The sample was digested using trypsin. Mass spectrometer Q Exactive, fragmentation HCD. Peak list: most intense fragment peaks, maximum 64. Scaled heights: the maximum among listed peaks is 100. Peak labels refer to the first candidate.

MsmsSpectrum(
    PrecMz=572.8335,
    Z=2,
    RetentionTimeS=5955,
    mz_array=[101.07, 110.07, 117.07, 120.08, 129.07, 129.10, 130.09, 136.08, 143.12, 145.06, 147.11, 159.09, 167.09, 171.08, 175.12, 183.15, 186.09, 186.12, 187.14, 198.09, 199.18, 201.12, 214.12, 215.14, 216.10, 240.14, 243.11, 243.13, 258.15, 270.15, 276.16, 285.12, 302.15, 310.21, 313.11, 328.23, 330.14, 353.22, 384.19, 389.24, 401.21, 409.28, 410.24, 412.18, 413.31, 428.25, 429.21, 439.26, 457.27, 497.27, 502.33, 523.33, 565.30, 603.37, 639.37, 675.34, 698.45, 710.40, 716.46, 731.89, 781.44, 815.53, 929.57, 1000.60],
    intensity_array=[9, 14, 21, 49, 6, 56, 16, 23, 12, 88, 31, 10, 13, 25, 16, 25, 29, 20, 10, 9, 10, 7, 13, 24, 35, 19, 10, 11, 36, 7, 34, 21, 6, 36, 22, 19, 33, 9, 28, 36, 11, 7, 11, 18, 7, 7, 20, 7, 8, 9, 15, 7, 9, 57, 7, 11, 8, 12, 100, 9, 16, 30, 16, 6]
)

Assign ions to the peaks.
  147.11 y1
  276.16 y2
  389.24 y3
  502.33 y4
  603.37 y5
  716.46 y6
  815.53 y7
  929.57 y8
  1000.60 y9
  145.06 b2
  216.10 b3
  330.14 b4
  429.21 b5
  129.10 y1-H2O
  130.09 y1-NH3
  258.15 y2-H2O
  698.45 y6-H2O
  198.09 b3-H2O
  313.11 b4-NH3
  412.18 b5-NH3
  117.07 a2
  302.15 a4
  401.21 a5
  101.07 internal GA-CO
  129.07 internal GA
  186.09 internal AN
  186.12 internal NV-CO
  187.14 internal LT-CO
  214.12 internal NV
  215.14 internal LT
  243.11 internal GAN
  243.13 internal IE
  310.21 internal LTL-H2O
  328.23 internal LTL
  428.25 internal NVLT
  457.27 internal TLIE

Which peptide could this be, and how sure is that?
SGANVLTLIEK
P(correct): 0.99